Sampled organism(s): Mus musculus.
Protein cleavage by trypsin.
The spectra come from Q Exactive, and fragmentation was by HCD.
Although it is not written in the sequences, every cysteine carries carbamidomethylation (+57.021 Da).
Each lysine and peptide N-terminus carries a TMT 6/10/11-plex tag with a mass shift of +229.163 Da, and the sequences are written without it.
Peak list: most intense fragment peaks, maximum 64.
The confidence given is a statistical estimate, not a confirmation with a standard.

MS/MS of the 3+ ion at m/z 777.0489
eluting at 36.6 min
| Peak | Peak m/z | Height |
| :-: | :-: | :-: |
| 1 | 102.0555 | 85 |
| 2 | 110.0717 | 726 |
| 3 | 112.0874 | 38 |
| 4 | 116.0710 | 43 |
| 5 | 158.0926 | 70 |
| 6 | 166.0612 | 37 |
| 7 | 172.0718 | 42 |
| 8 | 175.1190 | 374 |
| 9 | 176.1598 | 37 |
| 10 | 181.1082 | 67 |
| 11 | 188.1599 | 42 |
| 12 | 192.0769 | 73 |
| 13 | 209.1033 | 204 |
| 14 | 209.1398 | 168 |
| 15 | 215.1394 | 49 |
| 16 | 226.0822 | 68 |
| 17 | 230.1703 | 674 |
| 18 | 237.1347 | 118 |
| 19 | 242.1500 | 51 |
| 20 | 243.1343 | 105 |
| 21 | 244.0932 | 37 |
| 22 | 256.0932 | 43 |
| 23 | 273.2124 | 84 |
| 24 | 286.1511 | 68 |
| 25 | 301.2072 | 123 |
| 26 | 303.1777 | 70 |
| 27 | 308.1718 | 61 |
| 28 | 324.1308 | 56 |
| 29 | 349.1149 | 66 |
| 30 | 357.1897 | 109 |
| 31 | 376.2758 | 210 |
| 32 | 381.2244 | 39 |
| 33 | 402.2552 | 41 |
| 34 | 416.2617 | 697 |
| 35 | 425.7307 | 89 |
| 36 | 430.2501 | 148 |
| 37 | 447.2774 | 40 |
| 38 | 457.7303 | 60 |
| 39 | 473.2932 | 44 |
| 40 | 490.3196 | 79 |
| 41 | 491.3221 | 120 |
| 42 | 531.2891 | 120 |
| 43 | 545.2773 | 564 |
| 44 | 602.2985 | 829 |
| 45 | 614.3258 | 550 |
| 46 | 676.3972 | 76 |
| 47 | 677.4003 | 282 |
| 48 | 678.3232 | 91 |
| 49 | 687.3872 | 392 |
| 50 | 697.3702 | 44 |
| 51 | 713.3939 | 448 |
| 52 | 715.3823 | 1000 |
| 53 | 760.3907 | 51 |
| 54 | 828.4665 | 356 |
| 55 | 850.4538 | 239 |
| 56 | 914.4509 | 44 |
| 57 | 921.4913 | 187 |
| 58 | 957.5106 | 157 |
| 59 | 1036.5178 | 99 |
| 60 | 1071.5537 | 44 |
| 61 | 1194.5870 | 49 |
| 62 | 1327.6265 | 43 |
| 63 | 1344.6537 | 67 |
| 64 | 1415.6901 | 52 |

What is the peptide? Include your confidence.
  AEDGILENGTDAHVM(+15.99)DLQR (prob. 0.99)

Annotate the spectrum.
102.0555: E immonium | 110.0717: H immonium | 112.0874: R-NH3 immonium | 158.0926: y_1-NH3 | 172.0718: int(NG) | 175.1190: y_1 | 181.1082: int(AH-CO) | 209.1033: int(AH) | 209.1398: int(HV-CO) | 215.1394: int(LE-CO) | 226.0822: int(EN-H2O) | 230.1703: cleaved tag | 237.1347: int(HV) | 242.1500: int(LQ) | 243.1343: int(LE) | 244.0932: int(EN) | 273.2124: a_1 | 286.1511: y_2-NH3 | 301.2072: b_1 | 303.1777: y_2 | 308.1718: int(AHV) | 324.1308: int(DAH) | 402.2552: a_2 | 416.2617: y_3 | 425.7307: y_7-CH4SO++ | 430.2501: b_2 | 457.7303: y_7++ | 531.2891: y_4 | 545.2773: b_3 | 602.2985: b_4 | 614.3258: y_5-CH4SO | 678.3232: y_5 | 687.3872: a_5 | 697.3702: b_5-H2O | 713.3939: y_6-CH4SO | 715.3823: b_5 | 828.4665: b_6 | 850.4538: y_7-CH4SO | 914.4509: y_7 | 921.4913: y_8-CH4SO | 957.5106: b_7 | 1036.5178: y_9-CH4SO | 1071.5537: b_8 | 1194.5870: y_11-CH4SO | 1327.6265: b_11-NH3 | 1344.6537: b_11 | 1415.6901: b_12